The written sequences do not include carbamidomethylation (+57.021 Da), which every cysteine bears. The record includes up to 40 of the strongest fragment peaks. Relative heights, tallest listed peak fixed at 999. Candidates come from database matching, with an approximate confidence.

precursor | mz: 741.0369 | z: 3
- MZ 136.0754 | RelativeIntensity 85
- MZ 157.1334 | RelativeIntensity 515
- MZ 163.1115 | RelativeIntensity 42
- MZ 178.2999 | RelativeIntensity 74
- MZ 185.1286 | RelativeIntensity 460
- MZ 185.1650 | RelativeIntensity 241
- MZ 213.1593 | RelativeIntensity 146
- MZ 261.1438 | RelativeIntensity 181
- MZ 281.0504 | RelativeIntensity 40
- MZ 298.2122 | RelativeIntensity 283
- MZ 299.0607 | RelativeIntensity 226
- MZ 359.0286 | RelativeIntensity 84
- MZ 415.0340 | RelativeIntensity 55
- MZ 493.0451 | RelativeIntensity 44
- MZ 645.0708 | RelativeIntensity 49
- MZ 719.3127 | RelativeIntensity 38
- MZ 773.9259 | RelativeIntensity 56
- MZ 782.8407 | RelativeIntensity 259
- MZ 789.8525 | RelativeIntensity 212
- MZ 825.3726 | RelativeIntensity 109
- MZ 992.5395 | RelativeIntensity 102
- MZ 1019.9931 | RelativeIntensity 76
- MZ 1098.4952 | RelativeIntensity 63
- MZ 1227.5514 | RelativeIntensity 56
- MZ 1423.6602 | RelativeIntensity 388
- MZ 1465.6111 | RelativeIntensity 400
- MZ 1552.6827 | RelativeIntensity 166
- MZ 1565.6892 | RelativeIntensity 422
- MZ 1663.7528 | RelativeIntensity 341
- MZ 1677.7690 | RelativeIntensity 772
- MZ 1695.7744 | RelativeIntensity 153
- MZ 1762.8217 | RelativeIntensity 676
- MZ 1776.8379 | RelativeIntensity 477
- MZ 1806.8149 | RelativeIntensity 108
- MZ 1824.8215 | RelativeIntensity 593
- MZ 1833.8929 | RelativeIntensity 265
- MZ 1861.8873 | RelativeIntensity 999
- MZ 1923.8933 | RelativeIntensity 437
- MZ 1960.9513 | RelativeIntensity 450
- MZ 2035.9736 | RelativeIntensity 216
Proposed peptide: AILVESGQPVEFDEPLVVIE plus a calcium ion in place of two protons (+37.947 Da), site not determined
Match probability: 90%
Alternatives: none found
Identified fragments: 261.1438 y2, 1098.4952 y9, 1227.5514 y10, 1695.7744 y15, 1824.8215 y16, 1923.8933 y17, 185.1286 b2, 298.2122 b3, 1552.6827 b14, 1762.8217 b16, 1861.8873 b17, 1960.9513 b18, 1677.7690 y15-18, 1806.8149 y16-18, 157.1334 a2, 1833.8929 a17, 185.1650 int. LV-28, 213.1593 int. LV

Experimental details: The proteins had been digested by trypsin. The data come from Orbitrap Fusion Lumos. Fragment m/z values are singly charged equivalents where a charge could be assigned, and as recorded otherwise.